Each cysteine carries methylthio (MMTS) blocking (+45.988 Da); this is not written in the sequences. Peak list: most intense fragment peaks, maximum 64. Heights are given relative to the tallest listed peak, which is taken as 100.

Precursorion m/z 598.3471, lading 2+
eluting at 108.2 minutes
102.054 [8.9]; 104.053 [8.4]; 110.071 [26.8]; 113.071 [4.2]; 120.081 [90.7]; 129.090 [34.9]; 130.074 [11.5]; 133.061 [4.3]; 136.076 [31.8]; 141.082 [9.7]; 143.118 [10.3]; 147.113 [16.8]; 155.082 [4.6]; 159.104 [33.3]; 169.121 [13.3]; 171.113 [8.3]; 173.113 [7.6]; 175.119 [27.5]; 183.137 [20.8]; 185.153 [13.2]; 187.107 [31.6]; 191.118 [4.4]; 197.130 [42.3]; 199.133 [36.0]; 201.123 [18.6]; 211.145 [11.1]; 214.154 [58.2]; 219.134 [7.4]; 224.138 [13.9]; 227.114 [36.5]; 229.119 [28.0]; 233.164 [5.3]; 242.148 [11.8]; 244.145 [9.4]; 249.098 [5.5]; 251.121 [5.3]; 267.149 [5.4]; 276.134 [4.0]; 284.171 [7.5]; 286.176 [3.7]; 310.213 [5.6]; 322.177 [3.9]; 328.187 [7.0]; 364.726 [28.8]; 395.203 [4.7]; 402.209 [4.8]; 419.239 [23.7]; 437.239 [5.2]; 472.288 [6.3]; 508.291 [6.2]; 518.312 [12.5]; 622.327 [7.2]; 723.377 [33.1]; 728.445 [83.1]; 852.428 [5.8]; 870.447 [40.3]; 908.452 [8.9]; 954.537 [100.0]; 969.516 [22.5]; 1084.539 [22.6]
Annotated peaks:
y1 175.119
y3 419.239
y4 518.312
y6 728.445
y6(2+) 364.726
y8 954.537
b2 242.148
y3-NH3 402.209
b2-H2O 224.138
b3-NH3 322.177
a2 214.154
int PIV 310.213
int LPEP 437.239
Imm-E 102.054
Imm-F 120.081
Best candidate: QLPEPIVPFR, probability 95%
Calculated monoisotopic mass: 1194.6761 Da
Mass error: +3.0 ppm
Share of listed intensity explained: 41%
Backbone bonds with an ion: 5 of 9
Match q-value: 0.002
Measured neutral mass: 1194.680 Da
Residues the ladder does not order: Q1-L2, P3-E4, P5-I6, P8-F9

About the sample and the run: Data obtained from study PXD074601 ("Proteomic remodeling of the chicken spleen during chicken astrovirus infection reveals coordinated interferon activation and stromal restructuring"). The sample material stems from Gallus gallus. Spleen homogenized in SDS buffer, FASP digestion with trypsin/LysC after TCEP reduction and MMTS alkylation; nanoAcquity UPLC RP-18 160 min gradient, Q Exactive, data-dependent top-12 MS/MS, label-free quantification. The sample: strain: specific-pathogen-free White Leghorn; material: spleen; time: 4 days post-infection. Proteins were cut into peptides with trypsin. Instrument: Q Exactive.